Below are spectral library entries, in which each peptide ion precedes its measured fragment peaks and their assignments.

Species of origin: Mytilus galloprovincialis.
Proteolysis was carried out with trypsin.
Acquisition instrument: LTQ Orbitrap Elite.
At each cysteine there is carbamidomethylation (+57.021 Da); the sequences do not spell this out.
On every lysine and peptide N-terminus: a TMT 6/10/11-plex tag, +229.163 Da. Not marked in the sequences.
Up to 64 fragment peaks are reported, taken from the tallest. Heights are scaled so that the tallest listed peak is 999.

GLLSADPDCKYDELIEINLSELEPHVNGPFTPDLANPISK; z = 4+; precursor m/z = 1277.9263
110.07	101 [immonium H]
166.06	61
173.15	33
197.13	31
207.12	188 [int PH-CO]
213.09	41 [int DP]
217.08	32 [int SE]
230.17	362 [cleaved tag]
235.12	370 [int PH]
243.13	70 [int EL]
253.24	391
253.25	173
255.25	266
255.26	286
257.27	244
261.27	270
287.19	100 [b1]
326.17	45 [int PDL]
334.19	72 [int PHV]
372.28	75 [a2]
376.28	111 [y1]
400.28	227 [b2]
448.23	42 [int PHVN]
463.31	227 [y2]
485.37	50 [a3]
505.25	40 [int PHVNG]
513.36	149 [b3]
518.33	32
600.39	108 [b4]
671.43	85 [b5]
673.44	651 [y4]
721.38	34 [y18 3+]
749.38	34
786.46	999 [b6]
858.52	107 [y6]
971.61	105 [y7]
998.54	203 [b8]
1008.46	93 [int PDCKYD]
1018.52	35 [b14 2+]
1062.50	40
1076.06	40
1137.51	88
1141.08	36
1183.69	375 [y9]
1254.65	32
1284.73	57 [y10]
1364.66	33
1418.22	37
1492.71	32
1528.83	35
1539.28	35
1585.87	67 [y13]
1606.79	33
1638.78	68
1699.91	72 [y14]
1793.91	210 [b12]
1922.95	334 [b13]
1946.98	33
2036.04	283 [b14]
2149.13	159 [b15]
2278.17	420 [b16]
2391.24	166 [b17]
2505.30	244 [b18]
3568.74	63
Posterior probability: 99%